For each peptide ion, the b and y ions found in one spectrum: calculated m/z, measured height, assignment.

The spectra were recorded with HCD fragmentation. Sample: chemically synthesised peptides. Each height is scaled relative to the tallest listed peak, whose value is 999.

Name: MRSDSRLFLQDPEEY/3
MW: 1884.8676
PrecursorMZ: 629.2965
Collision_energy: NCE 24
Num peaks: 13
182.081 520 y1
311.124 64 y2
423.716 6 b7^2
490.208 43 b4
497.250 25 b8^2
537.219 43 y4
553.792 52 b9^2
617.822 198 b10^2
652.246 17 y5
675.335 868 b11^2
723.862 88 b12^2
788.383 819 b13^2
852.904 999 b14^2

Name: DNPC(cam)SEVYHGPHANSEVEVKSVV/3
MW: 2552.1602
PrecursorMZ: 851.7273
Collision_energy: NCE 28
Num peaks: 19
118.086 89 y1
230.077 999 b2
432.282 492 y4
531.350 308 y5
660.393 199 y6
726.378 223 y14^2
732.802 179 b13^2
794.908 398 y15^2
876.439 300 y16^2
897.860 999 b16^2
925.973 475 y17^2
947.395 966 b17^2
990.495 237 y18^2
1011.916 963 b18^2
1034.011 603 y19^2
1061.450 609 b19^2
1089.579 191 y10
1114.026 171 y20^2
1162.552 727 y21^2

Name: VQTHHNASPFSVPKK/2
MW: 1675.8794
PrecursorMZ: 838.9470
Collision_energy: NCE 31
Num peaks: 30
147.113 48 y1
228.134 56 b2
275.208 85 y2
329.182 38 b3
372.261 999 y3
466.241 99 b4
471.329 50 y4
486.736 14 b9^2
558.361 41 y5
560.270 15 b10^2
603.300 136 b5
603.786 40 b11^2
606.330 67 y11^2
653.320 14 b12^2
674.860 123 y12^2
717.343 86 b6
725.383 133 y13^2
765.894 32 b14^2
788.380 106 b7
802.482 104 y7
875.412 178 b8
889.514 67 y8
960.551 72 y9
1074.594 151 y10
1119.533 63 b10
1206.565 66 b11
1211.653 206 y11
1305.633 270 b12
1348.712 22 y12
1449.760 28 y13

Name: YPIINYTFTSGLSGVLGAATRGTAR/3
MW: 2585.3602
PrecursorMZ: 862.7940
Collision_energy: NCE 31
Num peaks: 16
175.119 101 y1
261.123 302 b2
374.207 336 b3
487.281 120 y10^2
487.292 120 b4
601.334 125 b5
693.894 66 y15^2
737.410 181 y16^2
764.398 61 b6
787.934 191 y17^2
861.468 318 y18^2
911.992 625 y19^2
993.524 367 y20^2
1050.545 999 y21^2
1107.087 595 y22^2
1163.629 226 y23^2

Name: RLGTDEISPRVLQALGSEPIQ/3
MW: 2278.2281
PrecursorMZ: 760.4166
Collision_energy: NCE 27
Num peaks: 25
147.076 319 y1
260.160 30 y2
357.213 351 y3
428.262 2 b4
436.727 3 b8^2
486.256 15 y4
543.289 59 b5
563.304 5 b10^2
573.288 3 y5
612.838 7 b11^2
630.309 20 y6
669.380 25 b12^2
672.331 9 b6
733.410 51 b13^2
743.393 8 y7
768.928 104 b14^2
785.415 4 b7
814.430 5 y8
825.470 169 b15^2
853.981 81 b16^2
872.447 6 b8
897.497 92 b17^2
962.018 999 b18^2
1010.545 19 b19^2
1067.087 366 b20^2

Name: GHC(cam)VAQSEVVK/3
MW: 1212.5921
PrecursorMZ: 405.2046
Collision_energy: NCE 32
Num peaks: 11
147.113 999 y1
173.128 216 y3^2
178.063 73 b3^2
195.088 474 b2
246.181 370 y2
345.250 139 y3
355.118 391 b3
454.187 500 b4
525.224 354 b5
561.324 471 y5
689.383 133 y6

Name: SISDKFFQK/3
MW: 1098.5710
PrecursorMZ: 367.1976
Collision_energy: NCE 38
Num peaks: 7
147.113 999 y1
201.123 201 b2
275.171 526 y2
422.240 639 y3
450.235 165 y7^2
569.308 586 y4
697.403 182 y5

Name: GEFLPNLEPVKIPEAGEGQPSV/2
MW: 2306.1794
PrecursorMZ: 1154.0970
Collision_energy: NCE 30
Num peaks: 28
118.086 6 y1
187.071 133 b2
205.118 154 y2
302.171 999 y3
334.140 408 b3
430.230 10 y4
447.224 44 b4
544.277 7 b5
616.294 6 y6
658.320 21 b6
673.315 26 y7
744.352 20 y8
771.404 35 b7
900.446 58 b8
970.448 168 y10
1083.532 16 y11
1096.567 17 b10
1211.627 26 y12
1224.662 17 b11
1337.746 112 b12
1407.748 101 y14
1434.799 6 b13
1536.790 20 y15
1563.842 18 b14
1634.879 16 b15
1820.943 15 b17
1860.970 44 y18
1877.964 11 b18

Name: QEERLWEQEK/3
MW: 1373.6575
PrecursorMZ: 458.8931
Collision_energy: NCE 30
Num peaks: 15
147.113 663 y1
258.108 213 b2
276.155 327 y2
404.214 247 y3
494.764 452 y7^2
533.257 999 y4
543.252 19 b4
559.285 818 y8^2
614.783 382 b9^2
623.807 415 y9^2
656.336 87 b5
719.336 425 y5
832.420 83 y6
842.416 144 b6
971.458 170 b7